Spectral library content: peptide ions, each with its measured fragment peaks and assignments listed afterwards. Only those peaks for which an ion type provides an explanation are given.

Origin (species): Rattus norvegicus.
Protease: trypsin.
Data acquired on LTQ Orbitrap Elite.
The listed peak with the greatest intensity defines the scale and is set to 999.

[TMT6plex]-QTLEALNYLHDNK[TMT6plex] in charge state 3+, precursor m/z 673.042
110.071	526	imm H
136.076	400	imm Y
230.170	999	tag ion
371.706	346	y4²⁺
376.276	368	y1
490.319	344	y2
572.363	113	b3
605.346	489	y3
701.403	315	b4
742.404	377	y4
772.441	501	b5
855.487	130	y5
885.524	206	b6
999.568	350	b7
1162.635	114	b8
Est. probability: 0.99

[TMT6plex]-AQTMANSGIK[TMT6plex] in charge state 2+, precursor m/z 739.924
230.170	999	tag ion
273.212	192	a1
301.207	339	b1
376.276	494	y1
401.271	73	a2
429.266	292	b2
489.360	78	y2
502.319	69	a3
530.314	315	b3
546.382	160	y3
633.360	99	a4
633.413	156	y4
661.354	239	b4
730.916	79	p-H2O²⁺
731.410	119	p-NH3²⁺
732.392	218	b5
747.458	235	y5
818.495	175	y6
846.435	204	b6
933.465	98	b7
949.540	107	y7
990.491	159	b8
1050.579	187	y8
1075.576	56	a9
1103.572	126	b9
1178.645	86	y9
Est. probability: 0.99

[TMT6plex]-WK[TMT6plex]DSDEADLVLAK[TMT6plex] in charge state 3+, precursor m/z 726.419
230.170	649	tag ion
376.276	386	y1
387.259	53	b2²⁺
447.313	416	y2
545.800	317	b5²⁺
560.397	552	y3
610.321	125	b6²⁺
645.845	54	b7²⁺
646.346	66	b7²⁺+i
659.467	166	y4
703.354	999	b8²⁺
759.896	327	b9²⁺
772.551	108	y5
809.433	145	b10²⁺
Est. probability: 0.99

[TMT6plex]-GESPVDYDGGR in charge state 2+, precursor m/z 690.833
112.087	58	imm R-NH3
136.076	125	imm Y
158.092	162	y1-NH3
175.119	211	y1
215.114	69	y2-NH3
230.170	424	tag ion
272.136	95	y3-NH3
287.192	87	b1
289.162	999	y3
312.155	52	int(PVD)
387.162	62	y4-NH3
388.240	99	a2
416.234	247	b2
475.272	87	a3
503.266	251	b3
567.252	518	y5
671.392	94	a5
682.281	57	y6
699.387	84	b5
814.415	536	b6
878.400	107	y8
965.435	110	y9
1092.504	227	b8
Est. probability: 0.99